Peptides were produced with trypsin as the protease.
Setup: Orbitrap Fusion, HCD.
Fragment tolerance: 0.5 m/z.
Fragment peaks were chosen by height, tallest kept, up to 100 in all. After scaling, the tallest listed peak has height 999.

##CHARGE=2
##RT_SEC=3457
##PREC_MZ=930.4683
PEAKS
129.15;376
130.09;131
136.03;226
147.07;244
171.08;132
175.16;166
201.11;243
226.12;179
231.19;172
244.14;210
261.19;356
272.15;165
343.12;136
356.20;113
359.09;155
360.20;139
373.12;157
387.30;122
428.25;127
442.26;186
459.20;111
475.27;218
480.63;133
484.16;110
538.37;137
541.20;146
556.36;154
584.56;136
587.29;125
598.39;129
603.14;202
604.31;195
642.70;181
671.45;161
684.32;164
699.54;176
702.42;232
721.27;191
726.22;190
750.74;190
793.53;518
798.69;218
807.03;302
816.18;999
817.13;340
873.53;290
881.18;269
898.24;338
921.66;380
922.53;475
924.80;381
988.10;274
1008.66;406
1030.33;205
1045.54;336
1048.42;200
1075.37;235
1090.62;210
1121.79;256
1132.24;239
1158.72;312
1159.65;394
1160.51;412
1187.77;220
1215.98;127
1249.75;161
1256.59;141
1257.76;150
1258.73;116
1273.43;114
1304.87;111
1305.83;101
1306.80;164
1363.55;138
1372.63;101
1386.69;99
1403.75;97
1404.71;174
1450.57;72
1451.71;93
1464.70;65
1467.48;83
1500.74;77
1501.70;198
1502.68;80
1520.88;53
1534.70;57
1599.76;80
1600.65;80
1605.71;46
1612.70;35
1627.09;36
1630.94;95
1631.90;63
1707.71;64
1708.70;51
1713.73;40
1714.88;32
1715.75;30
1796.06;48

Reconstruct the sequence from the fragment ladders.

A precursor at m/z 930.4683 with charge 2+ means a neutral mass of 1858.922 Da.

Here is the y series, read from the C-terminus and starting from water plus a proton (19.018):
y1 147.07: +128.05 = K/Q
y2 261.19: +114.12 = N
y4 475.27: +214.08 = maybe D + V, or L/I + T; order not shown
y? 1045.54: +570.27 = unidentified residues
y? 1158.72: +113.18 = L/I
y? 1257.76: +99.04 = V
y? 1372.63: +114.87 = D
y? 1501.70: +129.07 = E
Whole peptide (MH+) minus the last y ion: 358.23 = unidentified residues

b ladder from the N-terminus, baseline proton = 1.007:
b2 231.19: +230.18 = maybe D + D, or E + T, or M + V; order not shown
b3 359.09: +127.90 = K/Q
b5 603.14: +244.05 = maybe D + E, or F + P, or L/I + M, or M(+15.99) + P; order not shown
b6 702.42: +99.28 = V
b? 1256.59: +554.17 = unidentified residues
b? 1500.74: +244.15 = maybe D + E, or F + P, or L/I + M, or M(+15.99) + P; order not shown
b? 1599.76: +99.02 = V
b? 1713.73: +113.97 = N
Delta (MH+ - H2O - last b): 128.19 = K/Q

Given the precursor mass, the b ion at 1256.59 and the y ion at 1045.54 break bonds that are 441.19 apart: unidentified residues
Given the precursor mass, the b ion at 1256.59 and the y ion at 475.27 break bonds that are 129.08 apart: E
Given the precursor mass, the b ion at 1500.74 and the y ion at 475.27 break bonds that are 115.07 apart: D

That gives [230.18 Da](K/Q)EDVL[441.19 Da]EDVN(K/Q); these steps do not settle the rest. L stands for leucine or isoleucine, which have the same mass.

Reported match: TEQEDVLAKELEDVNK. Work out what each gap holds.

Gap 230.18 -> TE (230.090)
Gap 441.19 -> AKEL (441.259)
Peptide mass: 1858.916 Da (calculated).

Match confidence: very high, 99%
Fragment annotation: [(921.66, "prec-H2O++"), (129.15, "y1-H2O"), (261.19, "y2"), (1045.54, "y9"), (1158.72, "y10"), (147.07, "y1"), (702.42, "b6"), (475.27, "y4"), (244.14, "y2-NH3"), (603.14, "b5"), (1501.70, "y13"), (231.19, "b2"), (684.32, "b6-H2O"), (359.09, "b3"), (1257.76, "y11"), (1256.59, "b11"), (587.29, "y5-NH3"), (1258.73, "y11 13C"), (1372.63, "y12"), (1502.68, "y13 13C"), (1600.65, "b14 13C"), (1599.76, "b14"), (1500.74, "b13"), (1713.73, "b15"), (1612.70, "y14-NH3"), (1714.88, "b15 13C")]